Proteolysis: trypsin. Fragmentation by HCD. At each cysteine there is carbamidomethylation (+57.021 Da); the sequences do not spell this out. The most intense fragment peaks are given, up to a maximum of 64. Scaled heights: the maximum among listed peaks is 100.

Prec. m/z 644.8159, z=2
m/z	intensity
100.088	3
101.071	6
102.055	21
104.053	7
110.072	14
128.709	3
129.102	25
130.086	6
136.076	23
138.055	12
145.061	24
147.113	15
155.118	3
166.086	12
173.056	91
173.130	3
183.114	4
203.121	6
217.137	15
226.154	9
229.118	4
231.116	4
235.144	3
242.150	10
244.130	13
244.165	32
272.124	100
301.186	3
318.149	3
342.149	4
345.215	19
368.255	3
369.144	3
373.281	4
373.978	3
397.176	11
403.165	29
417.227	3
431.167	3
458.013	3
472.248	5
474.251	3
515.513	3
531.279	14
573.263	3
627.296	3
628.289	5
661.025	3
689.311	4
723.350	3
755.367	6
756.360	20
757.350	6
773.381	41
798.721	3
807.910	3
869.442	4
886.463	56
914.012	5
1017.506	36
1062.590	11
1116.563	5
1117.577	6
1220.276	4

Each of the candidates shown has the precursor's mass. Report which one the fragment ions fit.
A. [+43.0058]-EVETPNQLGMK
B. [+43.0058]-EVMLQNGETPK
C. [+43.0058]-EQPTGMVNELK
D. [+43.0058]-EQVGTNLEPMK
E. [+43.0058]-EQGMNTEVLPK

B = [+43.0058]-EVMLQNGETPK. b and y ions matched: 5 for A, 12 for B, 3 for C, 3 for D and 4 for E.

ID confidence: very strong
Fragment annotation: {"immonium Q": 101.071, "immonium E": 102.055, "immonium M": 104.053, "y1-H2O+": 129.102, "y1-NH3+": 130.086, "a1+": 145.061, "y1+": 147.113, "b1+": 173.056, "int(VM-CO)": 203.121, "y2-H2O+": 226.154, "int(VM)": 231.116, "int(LQ)": 242.150, "a2+": 244.130, "y2+": 244.165, "b2+": 272.124, "y3+": 345.215, "b3+": 403.165, "y4+": 474.251, "y5+": 531.279, "y6-NH3+": 628.289, "y7-H2O+": 755.367, "y7-NH3+": 756.360, "y7+": 773.381, "y8-NH3+": 869.442, "y8+": 886.463, "y9+": 1017.506, "y10+": 1116.563}